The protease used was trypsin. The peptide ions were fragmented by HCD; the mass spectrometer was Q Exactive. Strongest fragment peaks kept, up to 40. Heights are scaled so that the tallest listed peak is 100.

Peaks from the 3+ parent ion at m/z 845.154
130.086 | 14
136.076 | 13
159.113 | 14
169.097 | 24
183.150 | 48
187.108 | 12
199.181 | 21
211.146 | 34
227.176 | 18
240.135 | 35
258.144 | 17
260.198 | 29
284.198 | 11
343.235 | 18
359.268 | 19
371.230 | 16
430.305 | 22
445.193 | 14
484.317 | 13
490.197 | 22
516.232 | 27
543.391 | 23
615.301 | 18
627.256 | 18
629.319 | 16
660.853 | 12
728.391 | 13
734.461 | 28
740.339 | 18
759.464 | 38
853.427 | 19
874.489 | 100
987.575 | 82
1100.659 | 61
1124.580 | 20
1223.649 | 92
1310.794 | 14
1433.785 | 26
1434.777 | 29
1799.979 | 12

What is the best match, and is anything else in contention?
VSAIILHPNYDPILLDTDIAVLK 99%

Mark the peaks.
130.086 -> y1-17 | 136.076 -> imm. Y | 159.113 -> a2 | 169.097 -> b2-18 | 183.150 -> internal PI-28 | 187.108 -> b2 | 199.181 -> internal II-28 | 211.146 -> internal PI | 227.176 -> internal II | 240.135 -> b3-18 | 258.144 -> b3 | 260.198 -> y2 | 284.198 -> internal IAV | 343.235 -> a4 | 359.268 -> y3 | 371.230 -> b4 | 430.305 -> y4 | 445.193 -> internal LDTD | 484.317 -> b5 | 490.197 -> internal PNYD | 543.391 -> y5 | 660.853 -> b12^2+ | 734.461 -> b7 | 759.464 -> y7 | 874.489 -> y8 | 987.575 -> y9 | 1100.659 -> y10 | 1223.649 -> b11 | 1310.794 -> y12 | 1433.785 -> b13 | 1434.777 -> b13 iso1 | 1799.979 -> y16

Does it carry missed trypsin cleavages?
Zero.

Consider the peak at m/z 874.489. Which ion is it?
m/z 874.489 is due to y8, that is, the last 8 residues (DTDIAVLK), charge 1+.